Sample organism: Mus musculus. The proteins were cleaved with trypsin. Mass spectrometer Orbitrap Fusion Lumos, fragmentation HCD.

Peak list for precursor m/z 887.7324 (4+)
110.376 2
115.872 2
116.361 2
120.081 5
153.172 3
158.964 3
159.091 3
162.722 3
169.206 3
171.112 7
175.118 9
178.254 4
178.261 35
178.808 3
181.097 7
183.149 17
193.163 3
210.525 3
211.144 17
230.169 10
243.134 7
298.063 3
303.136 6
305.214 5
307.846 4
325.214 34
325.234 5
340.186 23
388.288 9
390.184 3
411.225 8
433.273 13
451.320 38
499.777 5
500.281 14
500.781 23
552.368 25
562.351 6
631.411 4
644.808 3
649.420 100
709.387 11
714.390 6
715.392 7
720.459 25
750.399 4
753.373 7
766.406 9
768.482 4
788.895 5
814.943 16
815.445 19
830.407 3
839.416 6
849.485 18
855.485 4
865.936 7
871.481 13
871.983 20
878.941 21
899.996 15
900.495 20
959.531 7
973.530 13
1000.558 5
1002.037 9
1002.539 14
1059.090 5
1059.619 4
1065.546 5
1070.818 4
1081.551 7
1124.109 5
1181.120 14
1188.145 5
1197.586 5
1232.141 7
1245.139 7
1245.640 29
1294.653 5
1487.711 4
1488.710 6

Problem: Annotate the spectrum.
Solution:
451.320,y1 +K[TMTpro]
552.368,y2 +T
649.420,y3 +P
325.214,y3(2+)
720.459,y4 +A
433.273,b1 +[TMTpro]-Q
709.387,b3 +FE
766.406,b4 +G
1081.551,b7 +LSD
814.943,b9(2+) +DK[TMTpro]
871.481,b10(2+) +L
899.996,b11(2+) +G
973.530,b12(2+) +F
1002.037,b13(2+) +G
1245.139,b17(2+)
631.411,y3-H2O
171.112,internal-GL
183.149,internal-PL-CO
211.144,internal-PL
243.134,internal-LE
340.186,internal-EPL
411.225,internal-PLEA
750.399,internal-SDDK[TMTpro]
120.081,Imm-F
305.214,intact tag
815.445,b9(2+) isotope
871.983,b10(2+) isotope
900.495,b11(2+) isotope
1002.539,b13(2+) isotope

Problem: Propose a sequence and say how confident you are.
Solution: [TMTpro]-QFEGLSDDK[TMTpro]LGFGLEDEPLEAPTK[TMTpro]
Reliability: 0.99
Also possible: -

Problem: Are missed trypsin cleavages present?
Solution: Cleavage did not occur after K9; the total is 1.

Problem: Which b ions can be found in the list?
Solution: b1, b3, b4, b7, b9, b10, b11, b12, b13 and b17.

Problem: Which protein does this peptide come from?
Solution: Erlin-2 (Erlin2, Q8BFZ9), residues 315 to 338.